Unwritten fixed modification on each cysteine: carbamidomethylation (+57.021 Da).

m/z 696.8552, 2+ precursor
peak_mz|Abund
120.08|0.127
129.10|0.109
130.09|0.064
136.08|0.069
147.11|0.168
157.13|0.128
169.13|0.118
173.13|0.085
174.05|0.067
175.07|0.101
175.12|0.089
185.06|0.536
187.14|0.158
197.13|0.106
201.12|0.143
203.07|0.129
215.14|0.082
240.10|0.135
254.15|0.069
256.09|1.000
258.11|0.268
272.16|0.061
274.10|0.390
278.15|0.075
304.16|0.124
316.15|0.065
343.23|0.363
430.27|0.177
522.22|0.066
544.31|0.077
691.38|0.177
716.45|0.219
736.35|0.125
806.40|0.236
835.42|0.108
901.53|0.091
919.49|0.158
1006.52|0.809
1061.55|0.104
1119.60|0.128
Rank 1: DSAISLDFNSPVK - 0.99
Chemical formula: C61H97N15O22 | Monoisotopic mass: 1391.6933 Da | Explained intensity: 74% | Cleavages seen: 10 of 12 | Precursor neutral mass: 1391.696 Da | Order taken from the database: D1-S2, P11-V12
Marked peaks: 120.08 immonium F, 129.10 y1-H2O, 130.09 y1-NH3, 147.11 y1, 169.13 PV-CO internal, 173.13 IS-CO internal, 175.07 a2, 185.06 b2-H2O, 197.13 PV internal, 201.12 IS internal, 203.07 b2, 254.15 SAI-H2O internal, 256.09 b3-H2O, 272.16 SAI internal, 274.10 b3, 316.15 SLD internal, 343.23 y3, 430.27 y4, 544.31 y5, 691.38 y6, 806.40 y7, 919.49 y8, 1006.52 y9, 1119.60 y10

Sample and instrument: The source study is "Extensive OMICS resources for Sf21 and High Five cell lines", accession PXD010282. Species in the dataset: Spodoptera frugiperda and Trichoplusia ni. Peptides were generated by digestion with trypsin. Fragments with a clear isotope pattern were recalculated as singly charged ions.